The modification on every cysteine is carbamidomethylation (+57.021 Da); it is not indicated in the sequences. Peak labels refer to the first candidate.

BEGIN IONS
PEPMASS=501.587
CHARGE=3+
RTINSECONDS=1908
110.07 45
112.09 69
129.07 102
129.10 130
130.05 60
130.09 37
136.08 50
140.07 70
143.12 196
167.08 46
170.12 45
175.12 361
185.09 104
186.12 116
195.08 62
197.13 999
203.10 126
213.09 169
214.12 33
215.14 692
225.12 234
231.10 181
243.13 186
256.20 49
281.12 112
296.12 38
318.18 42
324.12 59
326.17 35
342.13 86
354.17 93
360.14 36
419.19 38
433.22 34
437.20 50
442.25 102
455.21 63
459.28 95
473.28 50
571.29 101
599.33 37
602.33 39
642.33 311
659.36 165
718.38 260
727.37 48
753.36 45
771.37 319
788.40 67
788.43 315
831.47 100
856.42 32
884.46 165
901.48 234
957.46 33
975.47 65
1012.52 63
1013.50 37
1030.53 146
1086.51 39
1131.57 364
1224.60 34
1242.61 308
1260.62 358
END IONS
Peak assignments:
* 215.14 = a2
* 1131.57 = y9
* 175.12 = y1
* 1260.62 = y10
* 771.37 = y6-17
* 642.33 = y5-17
* 1242.61 = y10-18
* 225.12 = b2-18
* 901.48 = y7
* 243.13 = b2
* 231.10 = int(ET)
* 213.09 = int(ET-18)
* 659.36 = y5
* 884.46 = y7-17
* 1030.53 = y8
* 203.10 = int(ET-28)
* 442.25 = y3-17
* 571.29 = y4-17
* 459.28 = y3
* 354.17 = b3-18
* 342.13 = int(ETE-18)
* 112.09 = imm(R-17)
* 788.40 = y6
* 455.21 = b4-18
* 1012.52 = y8-18
* 1013.50 = y8-17
* 360.14 = int(ETE)
Match: ELETELEAEQRR 99%
Modifications: none | Formula: C61H103N19O25 | Theoretical neutral mass: 1501.7372 Da | Explained intensity: 58% | Backbone bonds with an ion: 8 of 11

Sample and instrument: The sample derives from Schistosoma mansoni. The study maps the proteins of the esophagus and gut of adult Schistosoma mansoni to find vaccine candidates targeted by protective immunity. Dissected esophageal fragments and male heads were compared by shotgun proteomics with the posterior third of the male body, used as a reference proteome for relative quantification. Recorded for this sample: material: esophageal fragment; time: adult, 45 days after mouse infection. Cleavage enzyme: trypsin.